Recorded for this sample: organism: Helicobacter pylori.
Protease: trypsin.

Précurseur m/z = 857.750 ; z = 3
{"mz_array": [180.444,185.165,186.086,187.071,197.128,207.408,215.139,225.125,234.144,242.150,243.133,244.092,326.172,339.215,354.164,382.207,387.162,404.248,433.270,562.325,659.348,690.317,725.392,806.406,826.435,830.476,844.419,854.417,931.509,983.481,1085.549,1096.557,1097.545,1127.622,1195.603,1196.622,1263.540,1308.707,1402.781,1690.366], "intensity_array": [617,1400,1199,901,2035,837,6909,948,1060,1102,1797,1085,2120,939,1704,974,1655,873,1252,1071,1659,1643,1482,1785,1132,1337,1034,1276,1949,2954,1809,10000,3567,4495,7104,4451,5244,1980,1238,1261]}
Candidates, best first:
1. DRN(+0.98)GFVMGEGAGALVLEEYESAKK (confidence 85%)
Modifications: deamidation on N3; Molecular formula: C111H175N29O39S; Calculated mass: 2570.2323 Da; Matched intensity: 66%; Bond coverage: 10 of 23; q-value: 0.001; Precursor neutral mass: 2570.228 Da; Residues the ladder does not order: D1-N3, G4-V6, M7-A13, S21-K24
Fragment ions: {"186.09": "int(GAG)", "187.07": "int(GE)", "215.14": "int(LE-CO)", "225.13": "int(LE-H2O)", "242.15": "int(GAL)", "243.13": "int(LE)", "244.09": "int(GEG)", "387.16": "b3", "433.27": "y4", "562.33": "y5", "690.32": "b6", "725.39": "y6", "854.42": "y7", "983.48": "y8", "1096.56": "y9", "1097.55": "y9 iso1", "1195.60": "y10", "1196.62": "y10 iso1", "1263.54": "b13", "1308.71": "y11"}